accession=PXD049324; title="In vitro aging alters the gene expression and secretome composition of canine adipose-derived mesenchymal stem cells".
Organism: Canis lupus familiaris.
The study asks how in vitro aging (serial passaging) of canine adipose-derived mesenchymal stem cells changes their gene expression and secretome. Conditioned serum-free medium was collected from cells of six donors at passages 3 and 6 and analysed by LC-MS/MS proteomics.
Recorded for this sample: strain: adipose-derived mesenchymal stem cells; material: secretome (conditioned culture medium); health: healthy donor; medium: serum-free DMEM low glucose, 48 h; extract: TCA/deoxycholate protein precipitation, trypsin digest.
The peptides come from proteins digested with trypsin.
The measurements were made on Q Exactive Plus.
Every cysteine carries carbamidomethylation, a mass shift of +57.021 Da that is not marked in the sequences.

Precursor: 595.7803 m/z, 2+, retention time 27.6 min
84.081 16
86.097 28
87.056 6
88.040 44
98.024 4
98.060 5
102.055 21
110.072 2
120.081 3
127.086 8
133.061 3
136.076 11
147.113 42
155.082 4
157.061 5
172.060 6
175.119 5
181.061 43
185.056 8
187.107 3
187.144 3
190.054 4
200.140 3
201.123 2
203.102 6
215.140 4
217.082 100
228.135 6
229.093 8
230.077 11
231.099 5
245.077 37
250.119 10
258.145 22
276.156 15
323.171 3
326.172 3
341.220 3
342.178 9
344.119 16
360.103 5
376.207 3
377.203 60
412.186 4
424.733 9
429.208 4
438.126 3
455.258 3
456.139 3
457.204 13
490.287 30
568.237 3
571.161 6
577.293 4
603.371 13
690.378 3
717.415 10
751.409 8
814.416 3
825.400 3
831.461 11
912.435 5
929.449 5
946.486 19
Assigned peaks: 84.081: Imm-K-NH3, 86.097: Imm-L/I, 87.056: Imm-N, 88.040: a1, 102.055: Imm-E, 147.113: y1, 187.144: int. LT-CO, 200.140: int. NL-CO, 203.102: int. TE-CO, 215.140: int. LT, 217.082: a2, 228.135: int. NL, 229.093: int. NN, 230.077: int. DN, 231.099: int. TE, 245.077: b2, 258.145: y2-H2O, 276.156: y2, 341.220: int. NLL, 342.178: int. NNL, 344.119: int. DNN, 360.103: b3, 377.203: y3, 455.258: int. NNLL, 456.139: b4-H2O, 457.204: int. DNNL, 490.287: y4, 571.161: b5-NH3, 603.371: y5, 717.415: y6, 831.461: y7, 929.449: y8-NH3, 946.486: y8
Best hit: DEDNNLLTEK
Confidence: 0.99
Elemental formula: C48H79N13O22 | Calculated monoisotopic mass: 1189.5463 Da | Mass error: -0.2 ppm | Species: Canis lupus | Precursor neutral mass: 1189.546 Da | Residues the ladder does not order: D1-E2